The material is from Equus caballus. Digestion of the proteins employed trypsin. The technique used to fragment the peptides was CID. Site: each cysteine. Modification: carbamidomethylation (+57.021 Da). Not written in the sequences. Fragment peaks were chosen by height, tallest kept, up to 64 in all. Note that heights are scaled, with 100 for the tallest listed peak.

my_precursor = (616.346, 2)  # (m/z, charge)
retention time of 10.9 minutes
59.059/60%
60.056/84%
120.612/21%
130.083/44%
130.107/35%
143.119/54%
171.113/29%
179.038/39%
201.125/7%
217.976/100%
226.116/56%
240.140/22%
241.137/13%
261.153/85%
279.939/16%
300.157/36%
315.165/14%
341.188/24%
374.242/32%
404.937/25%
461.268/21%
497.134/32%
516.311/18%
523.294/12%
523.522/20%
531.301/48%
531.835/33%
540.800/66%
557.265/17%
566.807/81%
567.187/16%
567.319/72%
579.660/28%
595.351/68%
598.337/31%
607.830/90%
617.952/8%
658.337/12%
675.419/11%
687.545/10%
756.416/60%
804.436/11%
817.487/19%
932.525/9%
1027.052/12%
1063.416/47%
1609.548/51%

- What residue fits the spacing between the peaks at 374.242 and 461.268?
  A difference of 87.026 is observed; it matches serine (S), residue mass 87.032.

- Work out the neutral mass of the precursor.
  The m/z less the proton mass (1.00728), all multiplied by 2, is 1230.677 Da.

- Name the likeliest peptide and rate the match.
  VAEKETLSLNK (confidence 0.99)

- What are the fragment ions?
  130.08: y1-NH3
143.12: a2
171.11: b2
261.15: y2
300.16: b3
315.17: internal-SLN
374.24: y3
461.27: y4
531.30: y9^2
566.81: y10^2
607.83: prec-NH3^2
658.34: b6
804.44: y7
932.53: y8

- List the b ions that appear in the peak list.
  b2, b3 and b6.